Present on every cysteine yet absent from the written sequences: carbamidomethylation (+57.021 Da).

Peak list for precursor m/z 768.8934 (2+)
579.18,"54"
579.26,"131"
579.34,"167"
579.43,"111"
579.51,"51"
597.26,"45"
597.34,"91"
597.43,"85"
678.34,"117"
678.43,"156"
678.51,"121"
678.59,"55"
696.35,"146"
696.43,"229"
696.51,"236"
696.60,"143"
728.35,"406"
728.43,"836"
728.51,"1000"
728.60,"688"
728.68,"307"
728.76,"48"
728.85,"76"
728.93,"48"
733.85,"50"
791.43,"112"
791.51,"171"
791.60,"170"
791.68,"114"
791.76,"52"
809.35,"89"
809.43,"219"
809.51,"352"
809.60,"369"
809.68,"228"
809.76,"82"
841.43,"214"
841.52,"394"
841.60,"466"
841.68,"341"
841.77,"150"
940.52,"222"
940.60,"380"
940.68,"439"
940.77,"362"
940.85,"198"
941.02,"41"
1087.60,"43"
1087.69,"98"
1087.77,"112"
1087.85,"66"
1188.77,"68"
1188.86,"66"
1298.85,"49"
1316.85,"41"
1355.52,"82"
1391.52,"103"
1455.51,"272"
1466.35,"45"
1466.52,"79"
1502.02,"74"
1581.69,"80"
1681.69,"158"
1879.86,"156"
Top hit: GYQTFVIPNDIGGR
Certainty: good
Could also be: none in contention
Mods: none
Calculated monoisotopic mass: 1535.7732 Da
Error: -0.6 ppm
Share of listed intensity explained: 28%
Bonds covered: 6 of 13
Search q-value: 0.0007
Source protein: Glucose-6-phosphate isomerase (pgi, Q6MTA3)
Fragment matches: y7 728.51, y8 841.60, y9 940.68, b7 809.60, b6 696.51, b7-H2O 791.51, b5-H2O 579.34, b6-H2O 678.43, y10 1087.77, b5 597.34, y11 1188.77, y12-H2O 1298.85, y12 1316.85

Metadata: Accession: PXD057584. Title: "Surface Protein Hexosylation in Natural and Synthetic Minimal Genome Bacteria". Species listed for the study: Mycoplasmoides genitalium G37 and Mycoplasma mycoides subsp. capri str. GM12. The study tests whether the surface protein hexosylation system, which uses hexoses cleaved from exogenous oligosaccharides, is conserved in minimal-genome mycoplasmas, including the synthetic minimal bacterium JCVI-Syn3A. Membrane-enriched proteins were digested and analysed by LC-MS/MS to find hexosylated peptides and sites. Recorded for this sample: strain: JCVI-Syn3A; material: membrane-enriched cell fraction; genotype: synthetic minimal genome; medium: SP4 medium with 3 mg/mL maltose; time: stationary phase; extract: trypsin/Lys-C digest, C18 cleanup. The protein sample was treated with trypsin for digestion. These spectra were measured on LTQ Orbitrap Velos Pro. Low-resolution MS/MS; allow 0.5 m/z on fragment masses.